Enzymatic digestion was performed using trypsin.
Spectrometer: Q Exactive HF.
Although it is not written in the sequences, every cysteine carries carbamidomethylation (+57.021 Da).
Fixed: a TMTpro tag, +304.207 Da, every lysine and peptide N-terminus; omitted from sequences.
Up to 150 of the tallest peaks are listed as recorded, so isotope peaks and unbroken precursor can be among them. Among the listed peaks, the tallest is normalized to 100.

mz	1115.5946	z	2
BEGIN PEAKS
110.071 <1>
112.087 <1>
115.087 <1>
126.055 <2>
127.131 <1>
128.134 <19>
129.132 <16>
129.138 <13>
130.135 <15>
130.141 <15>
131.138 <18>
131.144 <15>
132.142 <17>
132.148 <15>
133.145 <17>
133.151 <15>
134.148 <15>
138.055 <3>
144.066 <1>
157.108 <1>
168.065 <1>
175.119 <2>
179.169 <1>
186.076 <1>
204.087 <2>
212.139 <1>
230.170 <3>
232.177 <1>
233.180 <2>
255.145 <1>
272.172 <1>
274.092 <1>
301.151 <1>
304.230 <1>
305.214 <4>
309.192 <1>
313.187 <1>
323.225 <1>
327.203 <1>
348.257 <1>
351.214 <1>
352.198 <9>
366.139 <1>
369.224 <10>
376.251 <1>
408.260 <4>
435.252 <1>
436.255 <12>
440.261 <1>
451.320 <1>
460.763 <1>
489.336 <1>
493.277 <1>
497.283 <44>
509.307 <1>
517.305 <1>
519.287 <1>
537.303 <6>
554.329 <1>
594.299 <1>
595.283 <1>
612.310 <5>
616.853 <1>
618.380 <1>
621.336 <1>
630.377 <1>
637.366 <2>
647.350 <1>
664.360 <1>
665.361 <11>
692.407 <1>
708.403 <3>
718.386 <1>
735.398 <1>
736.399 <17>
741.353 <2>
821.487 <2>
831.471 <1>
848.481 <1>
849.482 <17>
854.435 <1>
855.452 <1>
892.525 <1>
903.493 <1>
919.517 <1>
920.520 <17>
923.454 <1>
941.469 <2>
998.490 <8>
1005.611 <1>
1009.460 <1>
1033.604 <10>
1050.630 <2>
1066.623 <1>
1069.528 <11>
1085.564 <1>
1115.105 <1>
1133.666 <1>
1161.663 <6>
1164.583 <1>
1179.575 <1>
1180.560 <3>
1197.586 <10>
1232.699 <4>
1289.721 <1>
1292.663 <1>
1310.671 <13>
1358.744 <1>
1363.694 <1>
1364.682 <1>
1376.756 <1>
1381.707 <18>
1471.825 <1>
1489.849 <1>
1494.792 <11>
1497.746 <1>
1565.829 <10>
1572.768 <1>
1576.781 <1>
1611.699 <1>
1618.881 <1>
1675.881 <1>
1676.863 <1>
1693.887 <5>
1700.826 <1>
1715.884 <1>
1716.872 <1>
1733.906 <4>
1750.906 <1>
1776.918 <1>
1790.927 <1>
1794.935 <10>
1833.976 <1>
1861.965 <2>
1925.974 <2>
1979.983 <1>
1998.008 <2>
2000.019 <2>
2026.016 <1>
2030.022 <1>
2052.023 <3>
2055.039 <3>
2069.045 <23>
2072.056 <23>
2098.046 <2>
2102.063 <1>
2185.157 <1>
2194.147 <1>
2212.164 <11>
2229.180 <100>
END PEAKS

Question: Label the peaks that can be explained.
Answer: 112.087 imm R-NH3; 127.131 reporter; 128.134 reporter; 129.132 reporter; 129.138 reporter; 130.135 reporter; 130.141 reporter; 131.138 reporter; 131.144 reporter; 132.142 reporter; 132.148 reporter; 133.145 reporter; 133.151 reporter; 134.148 reporter; 157.108 y1-H2O; 175.119 y1; 255.145 y2-NH3; 272.172 y2; 301.151 internal TQA; 305.214 whole tag; 313.187 internal QAL; 351.214 y3-H2O; 352.198 y3-NH3; 369.224 y3; 408.260 a1; 436.255 b1; 440.261 y4; 497.283 y5; 509.307 a2; 519.287 b2-H2O; 537.303 b2; 594.299 y6-H2O; 595.283 y6-NH3; 612.310 y6; 637.366 a3; 647.350 b3-H2O; 665.361 b3; 708.403 a4; 718.386 b4-H2O; 736.399 b4; 741.353 y7; 821.487 a5; 831.471 b5-H2O; 849.482 b5; 854.435 y8; 892.525 a6; 903.493 b6-NH3; 920.520 b6; 923.454 y9-H2O; 941.469 y9; 998.490 y10; 1005.611 a7; 1033.604 b7; 1069.528 y11; 1133.666 a8; 1161.663 b8; 1179.575 y12-H2O; 1180.560 y12-NH3; 1197.586 y12; 1232.699 b9; 1289.721 b10; 1292.663 y13-H2O; 1310.671 y13; 1358.744 b11-H2O; 1363.694 y14-H2O; 1376.756 b11; 1381.707 y14; 1471.825 b12-H2O; 1489.849 b12; 1494.792 y15; 1565.829 y16; 1618.881 b13; 1675.881 y17-H2O; 1676.863 y17-NH3; 1693.887 y17; 1715.884 b14-H2O; 1716.872 b14-NH3; 1733.906 b14; 1776.918 y18-H2O; 1790.927 b15; 1794.935 y18; 1833.976 a16; 1861.965 b16

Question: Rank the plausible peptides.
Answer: MTQALALQAGSLEDGAPPR
Confidence: 99%

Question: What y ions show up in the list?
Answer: y1, y2, y3, y4, y5, y6, y7, y8, y9, y10, y11, y12, y13, y14, y15, y16, y17 and y18.

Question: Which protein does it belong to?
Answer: Liprin-alpha-3 (Ppfia3, Q91Z79), residues 725 to 743 (shared; other genes: 1).

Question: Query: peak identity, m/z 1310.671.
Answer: The peak at m/z 1310.671 is y13: the last 13 residues (LQAGSLEDGAPPR), charge 1+.